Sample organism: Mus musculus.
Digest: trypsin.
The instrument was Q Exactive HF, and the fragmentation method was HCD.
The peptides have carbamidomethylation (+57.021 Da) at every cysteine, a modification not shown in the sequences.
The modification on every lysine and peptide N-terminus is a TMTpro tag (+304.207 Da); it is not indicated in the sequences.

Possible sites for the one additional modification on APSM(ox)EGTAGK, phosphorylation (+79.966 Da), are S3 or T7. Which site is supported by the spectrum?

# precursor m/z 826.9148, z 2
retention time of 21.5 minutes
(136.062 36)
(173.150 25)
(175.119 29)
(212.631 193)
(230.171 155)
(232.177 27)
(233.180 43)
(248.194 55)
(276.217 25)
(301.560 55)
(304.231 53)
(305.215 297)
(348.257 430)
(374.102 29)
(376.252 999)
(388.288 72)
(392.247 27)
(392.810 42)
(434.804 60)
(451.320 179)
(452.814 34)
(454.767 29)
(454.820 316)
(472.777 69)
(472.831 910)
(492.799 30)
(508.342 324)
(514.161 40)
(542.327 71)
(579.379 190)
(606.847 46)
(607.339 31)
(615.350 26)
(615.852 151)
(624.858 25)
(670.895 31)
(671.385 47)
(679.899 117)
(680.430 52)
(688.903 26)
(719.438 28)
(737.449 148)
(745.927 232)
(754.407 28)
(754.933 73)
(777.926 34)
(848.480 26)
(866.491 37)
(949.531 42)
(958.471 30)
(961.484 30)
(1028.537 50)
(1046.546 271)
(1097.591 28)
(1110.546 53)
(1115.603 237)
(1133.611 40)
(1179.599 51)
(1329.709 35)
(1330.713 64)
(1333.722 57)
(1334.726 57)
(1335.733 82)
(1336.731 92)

The modification lies on S3, hence APS(ph)M(ox)EGTAGK. Ion(s) y_4 at 680.430, y_5 at 737.449 and y_6 at 866.491: match for S3, no match for T7.

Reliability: 99%
Peak labels:
| m/z | ion |
|---|---|
| 376.252 | b_1 |
| 348.257 | a_1 |
| 508.342 | y_2 |
| 305.215 | whole tag |
| 579.379 | y_3 |
| 451.320 | y_1 |
| 737.449 | y_5 |
| 542.327 | b_3-H3PO4 |
| 680.430 | y_4 |
| 1179.599 | y_9-H3PO4 |
| 949.531 | y_7-CH4SO |
| 866.491 | y_6 |
| 777.926 | precursor-H3PO4 2+ |
| 719.438 | y_5-H2O |
| 848.480 | y_6-H2O |